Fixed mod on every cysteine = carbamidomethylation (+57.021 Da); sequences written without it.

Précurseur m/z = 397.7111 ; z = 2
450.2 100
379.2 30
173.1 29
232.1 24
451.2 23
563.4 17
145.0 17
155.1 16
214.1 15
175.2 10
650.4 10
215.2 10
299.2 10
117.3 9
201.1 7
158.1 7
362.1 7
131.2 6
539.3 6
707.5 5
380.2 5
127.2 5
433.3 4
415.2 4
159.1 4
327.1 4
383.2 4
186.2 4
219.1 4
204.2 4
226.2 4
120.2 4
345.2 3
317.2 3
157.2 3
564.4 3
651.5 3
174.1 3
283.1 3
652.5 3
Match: SGSIAFGR
Certainty: very high
Lower-ranked matches: -
Modified residues: none
Formula: C34H55N11O11
Precursor mass error: -0.8 ppm
Explained intensity: 72%
Protein: DNA-directed RNA polymerase subunit beta' (rpoC, A9W8N9)
Observed mass: 793.408 Da
Residues the ladder does not order: S3-I4, F6-G7
Peak annotations:
450.2 y4
379.2 y3
232.1 b3 or y2
451.2 y4 13C
563.4 y5 or b6
145.0 b2
214.1 b3-18 or y2-18
175.2 y1
650.4 y6
117.3 a2
158.1 y1-17
362.1 y3-17
707.5 y7
380.2 y3 13C
127.2 b2-18
433.3 y4-17
327.1 b4-18
204.2 a3
120.2 F immonium
345.2 b4
157.2 y1-18
651.5 y6 13C

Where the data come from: Source organism: Methylorubrum extorquens PA1. Sample conditions: strain: PA1; material: bacterial cells. The peptides result from digestion with trypsin. Which instrument and fragmentation? Orbitrap Fusion and HCD. Fragments were measured at unit resolution, so match them within 0.5 m/z.